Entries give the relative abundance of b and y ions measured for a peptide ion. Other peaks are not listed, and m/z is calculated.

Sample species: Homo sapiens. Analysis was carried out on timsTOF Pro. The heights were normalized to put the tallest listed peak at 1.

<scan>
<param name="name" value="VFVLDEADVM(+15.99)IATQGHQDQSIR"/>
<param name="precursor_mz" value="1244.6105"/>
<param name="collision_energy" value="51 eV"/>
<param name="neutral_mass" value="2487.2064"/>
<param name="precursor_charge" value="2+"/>
<mz>503.294 618.321 703.366 746.379 889.430 940.460 1068.518 1169.566 1240.603 1605.783</mz>
<rel_int>1.00 0.60 0.97 0.98 0.78 0.85 0.37 0.18 0.35 0.75</rel_int>
<assignment>"y4" "y5" "b6" "y6" "b8" "y8" "y9" "y10" "y11" "b15"</assignment>
</scan>

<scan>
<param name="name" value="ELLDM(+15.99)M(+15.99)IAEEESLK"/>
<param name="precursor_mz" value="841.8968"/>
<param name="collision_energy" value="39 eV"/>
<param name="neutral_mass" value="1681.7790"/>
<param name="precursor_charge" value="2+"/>
<mz>243.134 260.197 347.229 471.245 476.271 605.314 734.357 805.394 918.478 1065.513</mz>
<rel_int>0.44 1.00 0.41 0.46 0.47 0.39 0.32 0.31 0.41 0.38</rel_int>
<assignment>"b2" "y2" "y3" "b4" "y4" "y5" "y6" "y7" "y8" "y9"</assignment>
</scan>

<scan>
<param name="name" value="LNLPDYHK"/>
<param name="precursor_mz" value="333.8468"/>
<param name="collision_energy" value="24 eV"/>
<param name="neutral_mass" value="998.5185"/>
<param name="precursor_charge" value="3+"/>
<mz>228.134 284.172 330.161 447.235 562.262 659.315 772.399</mz>
<rel_int>0.82 0.54 0.59 1.00 0.61 0.74 0.35</rel_int>
<assignment>"b2" "y2" "y5²⁺" "y3" "y4" "y5" "y6"</assignment>
</scan>

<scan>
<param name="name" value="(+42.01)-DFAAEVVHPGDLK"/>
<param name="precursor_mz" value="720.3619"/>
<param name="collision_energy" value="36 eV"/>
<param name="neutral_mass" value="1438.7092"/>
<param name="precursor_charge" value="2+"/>
<mz>305.113 376.150 529.298 576.230 666.357 765.425 774.367 911.426 993.536 1064.573</mz>
<rel_int>0.36 0.63 1.00 0.35 0.78 0.19 0.40 0.67 0.41 0.16</rel_int>
<assignment>"b2" "b3" "y5" "b5" "y6" "y7" "b7" "b8" "y9" "y10"</assignment>
</scan>

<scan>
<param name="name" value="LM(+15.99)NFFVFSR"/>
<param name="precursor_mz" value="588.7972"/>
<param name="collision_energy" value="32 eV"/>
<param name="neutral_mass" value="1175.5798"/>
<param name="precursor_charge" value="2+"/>
<mz>261.127 375.170 409.219 508.288 522.238 655.356 802.425 916.468 1063.503</mz>
<rel_int>1.00 0.72 0.63 0.41 0.30 0.42 0.49 0.28 0.95</rel_int>
<assignment>"b2" "b3" "y3" "y4" "b4" "y5" "y6" "y7" "y8"</assignment>
</scan>

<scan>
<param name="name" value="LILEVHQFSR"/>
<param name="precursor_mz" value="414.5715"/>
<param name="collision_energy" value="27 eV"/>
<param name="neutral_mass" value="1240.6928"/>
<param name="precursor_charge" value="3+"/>
<mz>227.175 262.151 337.672 409.219 537.278 674.337 773.405 902.448 1015.532</mz>
<rel_int>0.54 0.45 0.61 0.74 1.00 0.87 0.43 0.33 0.33</rel_int>
<assignment>"b2" "y2" "y5²⁺" "y3" "y4" "y5" "y6" "y7" "y8"</assignment>
</scan>

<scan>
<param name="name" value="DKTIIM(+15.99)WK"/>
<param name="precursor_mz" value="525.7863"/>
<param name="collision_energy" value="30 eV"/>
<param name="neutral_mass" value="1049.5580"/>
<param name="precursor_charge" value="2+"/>
<mz>244.129 333.192 345.177 458.261 480.228 571.345 593.312 706.396 718.380 807.443 904.460</mz>
<rel_int>0.49 1.00 0.27 0.29 0.87 0.24 0.61 0.72 0.14 0.49 0.10</rel_int>
<assignment>"b2" "y2" "b3" "b4" "y3" "b5" "y4" "y5" "b6" "y6" "b7"</assignment>
</scan>

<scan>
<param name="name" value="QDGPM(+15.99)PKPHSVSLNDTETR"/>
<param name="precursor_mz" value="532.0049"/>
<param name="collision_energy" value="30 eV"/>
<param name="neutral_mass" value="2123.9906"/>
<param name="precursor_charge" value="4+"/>
<mz>244.093 276.167 301.114 405.209 502.735 506.257 517.759 545.202 546.251 595.785 621.284 639.301 678.331 735.327 810.378 848.411 925.423 935.443 1034.511 1121.543 1355.655</mz>
<rel_int>0.23 1.00 0.22 0.64 0.29 0.68 0.11 0.22 0.21 0.16 0.50 0.24 0.13 0.57 0.12 0.14 0.21 0.23 0.10 0.17 0.20</rel_int>
<assignment>"b2" "y2" "b3" "y3" "b9²⁺" "y4" "y9²⁺" "b5" "b10²⁺" "b11²⁺" "y5" "b12²⁺" "y12²⁺" "y6" "b15²⁺" "y7" "b17²⁺" "y8" "y9" "y10" "y12"</assignment>
</scan>

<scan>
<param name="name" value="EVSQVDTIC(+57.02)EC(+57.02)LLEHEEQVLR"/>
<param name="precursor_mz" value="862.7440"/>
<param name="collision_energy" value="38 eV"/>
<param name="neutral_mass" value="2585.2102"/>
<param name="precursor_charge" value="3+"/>
<mz>229.118 288.203 387.271 444.209 455.741 515.330 520.262 543.277 576.804 644.373 658.304 713.361 759.352 773.415 777.883 857.898 910.474 914.440 964.964 1022.477 1039.517 1072.012 1136.041 1152.601 1179.557 1425.715</mz>
<rel_int>0.33 0.31 0.39 0.32 0.35 0.31 0.35 0.31 0.66 0.23 0.17 0.05 0.24 0.13 0.49 0.39 0.43 0.23 0.29 1.00 0.20 0.71 0.40 0.13 0.52 0.12</rel_int>
<assignment>"b2" "y2" "y3" "b4" "y7²⁺" "y4" "y8²⁺" "b5" "y9²⁺" "y5" "b6" "y11²⁺" "b7" "y6" "y12²⁺" "y13²⁺" "y7" "y14²⁺" "y15²⁺" "y16²⁺" "y8" "y17²⁺" "y18²⁺" "y9" "y19²⁺" "y11"</assignment>
</scan>

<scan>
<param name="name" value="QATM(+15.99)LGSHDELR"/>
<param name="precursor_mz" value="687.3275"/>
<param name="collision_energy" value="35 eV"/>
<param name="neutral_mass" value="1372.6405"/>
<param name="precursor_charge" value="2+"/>
<mz>301.151 417.246 532.273 669.331 756.363 813.385 926.469</mz>
<rel_int>0.89 0.77 0.35 0.97 0.53 1.00 1.00</rel_int>
<assignment>"b3" "y3" "y4" "y5" "y6" "y7" "y8"</assignment>
</scan>

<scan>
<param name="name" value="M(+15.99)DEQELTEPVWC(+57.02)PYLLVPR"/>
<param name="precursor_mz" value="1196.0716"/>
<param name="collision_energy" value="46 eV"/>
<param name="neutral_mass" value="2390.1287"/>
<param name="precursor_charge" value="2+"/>
<mz>272.172 371.240 484.324 520.171 597.408 649.213 762.297 857.524 863.345 992.388 1017.555 1089.440 1188.509 1203.634 1399.755 1528.798</mz>
<rel_int>1.00 0.72 0.56 0.38 0.49 0.48 0.60 0.08 0.40 0.08 0.27 0.29 0.37 0.17 0.31 0.16</rel_int>
<assignment>"y2" "y3" "y4" "b4" "y5" "b5" "b6" "y7" "b7" "b8" "y8" "b9" "b10" "y9" "y11" "y12"</assignment>
</scan>

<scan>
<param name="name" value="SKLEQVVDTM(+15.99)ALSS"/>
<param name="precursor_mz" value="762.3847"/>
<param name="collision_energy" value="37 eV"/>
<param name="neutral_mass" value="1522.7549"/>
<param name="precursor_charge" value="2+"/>
<mz>329.218 458.261 586.320 685.388 784.456 839.382 899.483 1000.531 1147.566 1218.604</mz>
<rel_int>0.88 0.51 0.60 0.77 0.72 1.00 0.99 0.12 0.52 0.14</rel_int>
<assignment>"b3" "b4" "b5" "b6" "b7" "y8" "b8" "b9" "b10" "b11"</assignment>
</scan>

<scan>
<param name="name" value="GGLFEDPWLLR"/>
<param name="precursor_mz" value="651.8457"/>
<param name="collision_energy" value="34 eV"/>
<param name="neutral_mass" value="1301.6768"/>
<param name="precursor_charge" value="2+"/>
<mz>228.134 288.203 375.203 401.287 504.245 587.366 619.272 684.419 799.446 928.489 1075.557</mz>
<rel_int>0.13 0.11 0.13 0.06 0.17 0.11 0.12 1.00 0.19 0.31 0.03</rel_int>
<assignment>"b3" "y2" "b4" "y3" "b5" "y4" "b6" "y5" "y6" "y7" "y8"</assignment>
</scan>

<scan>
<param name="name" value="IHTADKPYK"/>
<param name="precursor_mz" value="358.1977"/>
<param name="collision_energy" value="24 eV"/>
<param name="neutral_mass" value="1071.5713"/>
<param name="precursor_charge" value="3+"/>
<mz>251.150 310.176 352.198 407.229 535.324 650.351 721.388 822.436</mz>
<rel_int>1.00 0.22 0.49 0.58 0.37 0.45 0.34 0.12</rel_int>
<assignment>"b2" "y2" "b3" "y3" "y4" "y5" "y6" "y7"</assignment>
</scan>